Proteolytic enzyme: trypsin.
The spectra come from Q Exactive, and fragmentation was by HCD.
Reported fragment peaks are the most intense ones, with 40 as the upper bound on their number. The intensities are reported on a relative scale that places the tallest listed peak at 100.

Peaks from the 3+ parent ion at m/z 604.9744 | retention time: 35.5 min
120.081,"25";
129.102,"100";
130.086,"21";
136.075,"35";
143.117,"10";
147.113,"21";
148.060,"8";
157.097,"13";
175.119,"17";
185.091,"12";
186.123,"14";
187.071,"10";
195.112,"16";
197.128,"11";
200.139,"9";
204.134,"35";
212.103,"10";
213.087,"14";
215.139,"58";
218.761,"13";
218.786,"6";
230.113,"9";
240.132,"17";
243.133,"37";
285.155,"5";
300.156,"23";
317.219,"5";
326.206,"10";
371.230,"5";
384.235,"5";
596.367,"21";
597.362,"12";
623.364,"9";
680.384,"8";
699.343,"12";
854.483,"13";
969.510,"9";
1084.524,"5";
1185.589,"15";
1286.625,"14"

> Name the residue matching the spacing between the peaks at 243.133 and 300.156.
With a residue mass of 57.021, glycine (G) matches the gap of 57.023.

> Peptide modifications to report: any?
The answer is no.

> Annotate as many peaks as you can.
147.113 (y_1 +K), 204.134 (y_2 +G), 317.219 (y_3 +L), 854.483 (y_7), 969.510 (y_8 +D), 1084.524 (y_9 +D), 1185.589 (y_10 +T), 1286.625 (y_11 +T), 243.133 (b_2 +IE), 300.156 (b_3 +G), 129.102 (y_1-H2O), 130.086 (y_1-NH3), 186.123 (y_2-H2O), 699.343 (y_12-NH3²⁺), 215.139 (a_2), 157.097 (GV internal), 187.071 (EG internal), 212.103 (QT-H2O internal), 230.113 (QT internal), 285.155 (GVQ internal), 120.081 (imm F), 136.075 (imm Y)

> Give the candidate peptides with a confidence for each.
IEGVQTTDDARFYLGK
Probability correct: 99%

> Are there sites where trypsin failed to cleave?
Cleavage was missed after R11, for a total of 1.

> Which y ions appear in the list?
y1, y2, y3, y7, y8, y9, y10 and y11.

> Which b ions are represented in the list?
b2 and b3.

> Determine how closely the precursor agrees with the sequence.
The error is -2.2 ppm relative to the theoretical m/z of 604.9757.